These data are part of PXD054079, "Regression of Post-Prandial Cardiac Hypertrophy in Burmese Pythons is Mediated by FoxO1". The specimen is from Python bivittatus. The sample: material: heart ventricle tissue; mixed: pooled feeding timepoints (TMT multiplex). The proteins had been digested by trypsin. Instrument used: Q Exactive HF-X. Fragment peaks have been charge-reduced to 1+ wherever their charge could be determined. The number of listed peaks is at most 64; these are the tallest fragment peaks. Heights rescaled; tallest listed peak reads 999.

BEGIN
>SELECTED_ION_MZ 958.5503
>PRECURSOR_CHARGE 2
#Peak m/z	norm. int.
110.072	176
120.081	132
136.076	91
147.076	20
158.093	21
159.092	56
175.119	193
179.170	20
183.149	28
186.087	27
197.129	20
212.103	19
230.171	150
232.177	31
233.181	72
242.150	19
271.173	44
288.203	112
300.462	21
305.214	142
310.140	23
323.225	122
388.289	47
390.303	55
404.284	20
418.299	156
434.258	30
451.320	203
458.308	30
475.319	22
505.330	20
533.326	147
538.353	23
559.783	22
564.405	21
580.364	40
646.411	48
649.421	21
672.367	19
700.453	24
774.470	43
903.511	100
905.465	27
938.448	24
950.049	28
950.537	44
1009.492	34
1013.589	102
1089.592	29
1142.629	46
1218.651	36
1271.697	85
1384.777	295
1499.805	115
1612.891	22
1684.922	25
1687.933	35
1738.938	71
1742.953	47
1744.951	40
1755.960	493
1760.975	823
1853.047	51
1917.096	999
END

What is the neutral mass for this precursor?
Multiplying (m/z − 1.00728) by 2 gives a neutral mass of 1915.086 Da.

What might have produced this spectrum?
(tmtpro)-LDLQEWQIQGLLR (prob. 99%)

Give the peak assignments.
mz,ion
158.093,y1-NH3+
159.092,W immonium
175.119,y1+
271.173,y2-NH3+
288.203,y2+
305.214,tag ion
390.303,a1+
418.299,b1+
458.308,y4+
505.330,a2+
533.326,b2+
646.411,b3+
774.470,b4+
903.511,b5+
1013.589,y8+
1089.592,b6+
1142.629,y9+

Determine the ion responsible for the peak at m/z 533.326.
m/z 533.326 represents b2+, namely the first 2 residues (LD), charge 1+.

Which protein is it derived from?
Phosphoinositide phospholipase C (LOC103066383, A0A9F5IKI1), residues 460 to 472.